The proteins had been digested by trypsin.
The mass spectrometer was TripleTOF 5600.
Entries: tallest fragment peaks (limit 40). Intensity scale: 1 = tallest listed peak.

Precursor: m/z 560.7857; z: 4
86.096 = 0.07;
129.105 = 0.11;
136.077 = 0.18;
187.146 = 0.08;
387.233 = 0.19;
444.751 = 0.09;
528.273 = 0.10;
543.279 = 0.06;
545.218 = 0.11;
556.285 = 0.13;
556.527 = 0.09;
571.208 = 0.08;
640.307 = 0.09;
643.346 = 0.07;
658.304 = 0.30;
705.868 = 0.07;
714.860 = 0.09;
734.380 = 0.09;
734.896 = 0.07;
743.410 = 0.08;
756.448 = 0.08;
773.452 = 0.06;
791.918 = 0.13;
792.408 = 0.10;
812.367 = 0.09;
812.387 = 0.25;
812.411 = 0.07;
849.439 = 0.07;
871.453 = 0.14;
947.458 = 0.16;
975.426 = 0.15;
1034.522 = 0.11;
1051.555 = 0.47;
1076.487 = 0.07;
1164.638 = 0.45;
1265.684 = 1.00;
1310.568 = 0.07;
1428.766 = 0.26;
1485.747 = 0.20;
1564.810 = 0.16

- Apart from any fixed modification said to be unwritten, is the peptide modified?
  No, nothing to report.

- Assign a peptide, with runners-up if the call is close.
  LKDGEDPGYTLYDLSERLR (high, 99%)

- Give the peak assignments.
  86.096: imm. L/I
136.077: imm. Y
387.233: y6²⁺
444.751: y7²⁺
528.273: y13³⁺
543.279: b5
556.285: p-H2O⁴⁺
556.527: p-NH3⁴⁺
643.346: y5-NH3
658.304: b6
705.868: y11-H2O²⁺
734.380: y12-H2O²⁺
756.448: y6-NH3
773.452: y6
791.918: y13²⁺
812.387: b8
849.439: y14²⁺
871.453: y7-NH3
975.426: b9
1034.522: y8-NH3
1051.555: y8
1076.487: b10
1164.638: y9
1265.684: y10
1428.766: y11
1485.747: y12
1564.810: y13-H2O

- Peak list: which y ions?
  y6, y7, y8, y9, y10, y11, y12, y13 and y14.